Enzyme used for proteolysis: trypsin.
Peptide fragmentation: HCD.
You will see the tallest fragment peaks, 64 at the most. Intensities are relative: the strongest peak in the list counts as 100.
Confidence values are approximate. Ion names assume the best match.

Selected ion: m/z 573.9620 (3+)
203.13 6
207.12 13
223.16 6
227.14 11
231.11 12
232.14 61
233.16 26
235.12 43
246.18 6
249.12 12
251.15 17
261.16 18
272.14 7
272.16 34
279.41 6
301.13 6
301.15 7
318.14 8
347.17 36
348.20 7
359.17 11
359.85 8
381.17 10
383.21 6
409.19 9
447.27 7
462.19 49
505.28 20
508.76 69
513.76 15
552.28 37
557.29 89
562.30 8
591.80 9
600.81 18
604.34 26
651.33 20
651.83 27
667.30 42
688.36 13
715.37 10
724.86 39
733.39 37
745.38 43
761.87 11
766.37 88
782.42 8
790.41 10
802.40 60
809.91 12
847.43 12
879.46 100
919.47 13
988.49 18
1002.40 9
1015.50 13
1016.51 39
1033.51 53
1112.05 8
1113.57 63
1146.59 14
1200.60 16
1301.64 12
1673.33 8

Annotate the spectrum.
552.28: y4; 667.30: y5 +D; 766.37: y6 +V; 879.46: y7 +L; 1016.51: y8 +H; 508.76: y8^2; 1113.57: y9 +P; 557.29: y9^2; 1200.60: y10 +S; 600.81: y10^2; 1301.64: y11 +T; 651.33: y11^2; 724.86: y12^2 +F; 809.91: y14^2 +GL; 272.16: b3 +TGL; 591.80: y10-H2O^2; 207.12: PH-CO internal; 223.16: HL-CO internal; 231.11: FT-H2O internal; 233.16: LF-CO internal; 235.12: PH internal; 249.12: FT internal; 251.15: HL internal; 261.16: LF internal; 348.20: PHL internal; 447.27: PHLV internal; 562.30: PHLVD internal; 651.83: y11^2 isotope

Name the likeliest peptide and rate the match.
TGLFTSPHLVDFTER
Match confidence: very high, 99%
Likely co-fragmented peptide: KGFTAVEWGGILDDGR [z=3] - 232.14: y2; 347.17: y3; 462.19: y4; 505.28: b5; 604.34: b6; 688.36: y6; 733.39: b7; 745.38: y7; 802.40: y8; 919.47: b8; 988.49: y9; 1033.51: b10; 1146.59: b11